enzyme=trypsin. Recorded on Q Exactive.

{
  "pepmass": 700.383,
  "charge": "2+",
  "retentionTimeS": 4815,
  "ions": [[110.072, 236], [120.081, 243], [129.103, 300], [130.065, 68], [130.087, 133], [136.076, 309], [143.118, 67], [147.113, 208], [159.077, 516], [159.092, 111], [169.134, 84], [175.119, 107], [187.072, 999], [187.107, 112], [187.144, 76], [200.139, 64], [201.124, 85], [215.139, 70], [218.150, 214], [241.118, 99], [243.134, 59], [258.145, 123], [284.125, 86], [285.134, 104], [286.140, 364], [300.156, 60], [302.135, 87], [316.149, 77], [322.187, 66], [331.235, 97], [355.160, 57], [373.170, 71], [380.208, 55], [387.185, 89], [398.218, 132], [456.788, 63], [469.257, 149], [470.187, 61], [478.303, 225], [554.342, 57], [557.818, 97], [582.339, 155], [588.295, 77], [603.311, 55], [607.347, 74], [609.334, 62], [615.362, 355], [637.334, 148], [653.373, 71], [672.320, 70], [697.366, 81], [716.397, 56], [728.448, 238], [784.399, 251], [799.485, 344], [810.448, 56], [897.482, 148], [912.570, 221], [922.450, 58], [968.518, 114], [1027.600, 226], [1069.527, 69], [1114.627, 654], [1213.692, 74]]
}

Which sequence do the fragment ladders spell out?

A precursor at m/z 700.383 with charge 2+ means a neutral mass of 1398.751 Da.

y ladder, starting at 19.018 for water plus a proton, read from the C-terminus:
y1 147.113: +128.095 = K
y2 218.150: +71.037 = A
y3 331.235: +113.085 = L/I
y4 478.303: +147.068 = F
y5 615.362: +137.059 = H
y6 728.448: +113.086 = L/I
y7 799.485: +71.037 = A
y8 912.570: +113.085 = L/I
y9 1027.600: +115.030 = D
y10 1114.627: +87.027 = S
y11 1213.692: +99.065 = V
Step from the last y ion to MH+: 186.07 = a gap consistent with W, or A + D, or E + G

The b ladder begins at 1.007 (a proton) and is read from the N-terminus:
b 187.072: +186.065 = a gap consistent with W, or A + D, or E + G
b 286.140: +99.068 = V
b 373.170: +87.030 = S
b 672.320: +299.150 = a gap consistent with L/I + W
b 1069.527: +397.207 = a gap of unknown composition
From the end of the b ladder to the whole peptide (MH+, less water): 312.22 = perhaps R + R

Reading, N- to C-terminus: [gap 186.065]VSDLALHFLAK (unresolved stretches are given as masses). L = Leu or Ile.

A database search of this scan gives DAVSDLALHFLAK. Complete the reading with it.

186.065 = DA (calculated 186.064)
Calculated mass 1398.751 Da; observed 1398.751 Da.

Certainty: confident
Assignments:
110.072: imm. H
120.081: imm. F
129.103: y(1)-H2O
130.087: y(1)-NH3
147.113: y(1)
159.077: a(2)
187.072: b(2)
187.107: int(VS)
200.139: y(2)-H2O
201.124: y(2)-NH3
218.150: y(2)
258.145: a(3)
284.125: int(VSD-H2O)
285.134: int(HF)
286.140: b(3)
300.156: int(DLA)
302.135: int(VSD)
316.149: int(SDL)
322.187: int(ALH)
331.235: y(3)
355.160: b(4)-H2O
373.170: b(4)
387.185: int(SDLA)
398.218: int(LHF)
456.788: y(8)++
469.257: int(ALHF)
470.187: b(5)-H2O
478.303: y(4)
557.818: y(10)++
607.347: y(11)++
615.362: y(5)
672.320: b(7)
728.448: y(6)
799.485: y(7)
912.570: y(8)
1027.600: y(9)
1069.527: b(10)
1114.627: y(10)
1213.692: y(11)